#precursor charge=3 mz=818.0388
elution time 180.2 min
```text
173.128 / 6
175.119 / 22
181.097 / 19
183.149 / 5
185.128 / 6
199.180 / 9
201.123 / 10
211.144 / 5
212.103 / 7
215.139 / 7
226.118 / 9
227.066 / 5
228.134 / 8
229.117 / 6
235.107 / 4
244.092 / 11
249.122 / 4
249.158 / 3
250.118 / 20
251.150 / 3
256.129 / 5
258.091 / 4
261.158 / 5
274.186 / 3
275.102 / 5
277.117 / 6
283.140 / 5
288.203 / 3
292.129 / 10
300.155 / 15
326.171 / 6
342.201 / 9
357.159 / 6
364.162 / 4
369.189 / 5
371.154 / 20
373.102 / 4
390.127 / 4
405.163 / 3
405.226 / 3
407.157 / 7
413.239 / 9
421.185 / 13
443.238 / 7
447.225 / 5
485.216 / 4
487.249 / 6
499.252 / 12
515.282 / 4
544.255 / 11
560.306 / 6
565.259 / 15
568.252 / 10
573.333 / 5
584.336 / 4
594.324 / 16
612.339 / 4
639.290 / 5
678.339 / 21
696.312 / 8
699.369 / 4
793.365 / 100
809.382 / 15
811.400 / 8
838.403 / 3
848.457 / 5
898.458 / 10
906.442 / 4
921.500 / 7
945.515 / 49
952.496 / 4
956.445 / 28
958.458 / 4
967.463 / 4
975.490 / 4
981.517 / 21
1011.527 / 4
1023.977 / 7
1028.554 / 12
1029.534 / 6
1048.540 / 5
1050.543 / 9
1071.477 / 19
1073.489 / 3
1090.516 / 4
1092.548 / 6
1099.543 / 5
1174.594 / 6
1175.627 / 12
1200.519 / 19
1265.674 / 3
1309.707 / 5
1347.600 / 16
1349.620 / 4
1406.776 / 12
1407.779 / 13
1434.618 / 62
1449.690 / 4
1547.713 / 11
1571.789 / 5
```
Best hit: YQDPGTDKISFEDFMLC(+57.02)MVR (near certain)
PTMs: carbamidomethylation on C17
Chemical formula: C107H162N26O34S3
Precursor mass error: +1.5 ppm
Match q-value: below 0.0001
Order not fixed by the main ion series: Y1-Q2, P4-D7
Interpreted peaks: {"y1": 175.119, "y2": 274.186, "y3": 405.226, "y4": 565.259, "y5": 678.339, "y6": 809.382, "y7": 956.445, "y8": 1071.477, "y9": 1200.519, "y10": 1347.600, "y11": 1434.618, "y12": 1547.713, "y13²⁺": 838.403, "b2": 292.129, "b3": 407.157, "b2-NH3": 275.102, "b3-NH3": 390.127, "b10-H2O²⁺": 544.255, "int. PGT": 256.129, "int. DPGT": 371.154, "int. MLC(+57.02)": 405.163, "int. PGTDK": 499.252}
Probable second peptide in the scan: ILDALFPC(+57.02)VQGGTTAIPGAFGC(+57.02)GK, charge 3, m/z 817.41; its peaks: b3 342.201, y3 364.162, b4 413.239, y4 421.185, y5 568.252, y6 639.290, y7 696.312, y8 793.365, y9 906.442

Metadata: The sample analysed here came from Schistosoma mansoni. Conditions of this sample: material: male head; time: adult, 45 days after mouse infection; sex: male. Protease: trypsin.